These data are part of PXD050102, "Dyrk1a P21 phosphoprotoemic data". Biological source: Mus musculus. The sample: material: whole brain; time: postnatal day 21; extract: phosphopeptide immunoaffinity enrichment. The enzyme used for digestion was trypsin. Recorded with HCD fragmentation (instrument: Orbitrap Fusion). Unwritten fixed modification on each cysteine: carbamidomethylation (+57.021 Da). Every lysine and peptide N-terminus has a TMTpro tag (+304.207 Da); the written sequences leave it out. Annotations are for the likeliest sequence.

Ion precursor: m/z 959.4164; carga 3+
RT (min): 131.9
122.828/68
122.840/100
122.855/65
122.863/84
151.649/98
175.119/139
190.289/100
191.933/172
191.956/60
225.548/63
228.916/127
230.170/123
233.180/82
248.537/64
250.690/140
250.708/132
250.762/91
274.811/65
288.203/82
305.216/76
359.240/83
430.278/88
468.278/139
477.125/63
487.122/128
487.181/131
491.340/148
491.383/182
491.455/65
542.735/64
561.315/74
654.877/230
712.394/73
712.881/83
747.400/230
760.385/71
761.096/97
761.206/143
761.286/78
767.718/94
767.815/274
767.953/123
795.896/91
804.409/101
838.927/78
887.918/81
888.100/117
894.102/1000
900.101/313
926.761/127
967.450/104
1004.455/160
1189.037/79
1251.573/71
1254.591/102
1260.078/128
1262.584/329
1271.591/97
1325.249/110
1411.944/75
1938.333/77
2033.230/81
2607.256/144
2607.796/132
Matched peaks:
175.119,y1 +R
288.203,y2 +L
359.240,y3 +A
430.278,y4 +A
561.315,y5 +M
747.400,y6 +W
654.877,y8++ +KE
712.394,y9++ +D
795.896,y10++ +S(+79.97)
468.278,b1 +Y
760.385,b3 +YE
1004.455,b5 +ED
804.409,y11-H3PO4++
887.918,y12-H3PO4++
926.761,precursor-H3PO4+++
305.216,intact tag
Leading candidate: YYEEDS(+79.97)DS(+79.97)DKEWMAALR, 0.99
Mods: phosphorylation on S6 and phosphorylation on S8 | Formula: C107[13C]14H182N24[15N]4O46P2S | Calculated monoisotopic mass: 2875.2310 Da | Cleavages seen: 12 of 16 | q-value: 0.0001 | Taxon: Mus musculus